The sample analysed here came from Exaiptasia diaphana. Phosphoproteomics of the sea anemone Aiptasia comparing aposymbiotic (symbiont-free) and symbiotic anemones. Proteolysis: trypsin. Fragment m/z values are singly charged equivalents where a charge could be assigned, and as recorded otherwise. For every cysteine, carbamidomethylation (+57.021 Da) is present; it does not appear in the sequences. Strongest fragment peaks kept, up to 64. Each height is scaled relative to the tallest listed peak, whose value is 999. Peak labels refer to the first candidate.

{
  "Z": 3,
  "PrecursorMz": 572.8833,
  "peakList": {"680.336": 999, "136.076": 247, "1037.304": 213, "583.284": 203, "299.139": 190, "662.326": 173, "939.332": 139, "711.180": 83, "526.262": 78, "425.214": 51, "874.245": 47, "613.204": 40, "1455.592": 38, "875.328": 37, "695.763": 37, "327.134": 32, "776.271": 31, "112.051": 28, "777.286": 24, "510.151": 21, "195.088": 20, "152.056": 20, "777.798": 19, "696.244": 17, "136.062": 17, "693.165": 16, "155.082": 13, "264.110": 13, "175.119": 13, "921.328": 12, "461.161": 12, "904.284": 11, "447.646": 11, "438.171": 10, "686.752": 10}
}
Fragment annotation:
- y1, 175.119
- y3, 425.214
- y4, 526.262
- y5, 583.284
- y6, 680.336
- y12(2+), 695.763
- y13(2+), 777.286
- b2, 327.134
- b8, 1037.304
- y6-18, 662.326
- y12-18(2+), 686.752
- y13-98, 1455.592
- b8-98, 939.332
- b8-18(2+), 510.151
- a2, 299.139
- PG internal, 155.082
- GH internal, 195.088
- immonium Y, 136.076
Proposed sequence: YYGHS[Phospho]M[Oxidation]SDPGTSYR - tentative; else YYGHSM[Oxidation]S[Phospho]DPGTSYR - tentative
Same sequence; the site is what is uncertain.
Organism: Exaiptasia diaphana
Measured neutral mass: 1715.628 Da